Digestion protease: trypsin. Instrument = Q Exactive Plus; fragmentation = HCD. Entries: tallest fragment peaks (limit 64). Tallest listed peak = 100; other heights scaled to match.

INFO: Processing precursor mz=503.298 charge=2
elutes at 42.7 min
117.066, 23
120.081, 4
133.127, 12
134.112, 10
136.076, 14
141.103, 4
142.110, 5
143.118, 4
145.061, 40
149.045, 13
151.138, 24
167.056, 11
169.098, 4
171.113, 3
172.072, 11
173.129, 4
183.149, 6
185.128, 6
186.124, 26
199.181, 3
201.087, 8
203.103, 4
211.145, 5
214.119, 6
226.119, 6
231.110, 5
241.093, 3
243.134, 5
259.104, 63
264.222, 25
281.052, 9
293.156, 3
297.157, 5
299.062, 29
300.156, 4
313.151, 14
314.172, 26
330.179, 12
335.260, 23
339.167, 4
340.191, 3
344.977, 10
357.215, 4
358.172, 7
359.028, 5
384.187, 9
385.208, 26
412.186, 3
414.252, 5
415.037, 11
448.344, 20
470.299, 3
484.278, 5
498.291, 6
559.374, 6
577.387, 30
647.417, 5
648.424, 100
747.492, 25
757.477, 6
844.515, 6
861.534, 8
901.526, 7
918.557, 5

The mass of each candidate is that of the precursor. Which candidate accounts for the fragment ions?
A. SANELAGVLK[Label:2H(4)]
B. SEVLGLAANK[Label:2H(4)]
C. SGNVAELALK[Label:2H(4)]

C: SGNVAELALK[Label:2H(4)].

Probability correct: 0.99
Ions assigned:
a2 117.066
y1-H2O 133.127
y1-NH3 134.112
internal VA-CO 143.118
b2 145.061
y1 151.138
internal VA 171.113
internal GN 172.072
internal LA 185.128
internal NV-CO 186.124
internal AE 201.087
internal NV 214.119
a3 231.110
b3-H2O 241.093
internal EL 243.134
b3 259.104
y2 264.222
internal VAE 300.156
internal AEL 314.172
a4 330.179
y3 335.260
b4 358.172
internal AELA 385.208
b5-NH3 412.186
y4 448.344
y5-H2O 559.374
y5 577.387
y6 648.424
y7 747.492
y8-NH3 844.515
y8 861.534
y9-NH3 901.526
y9 918.557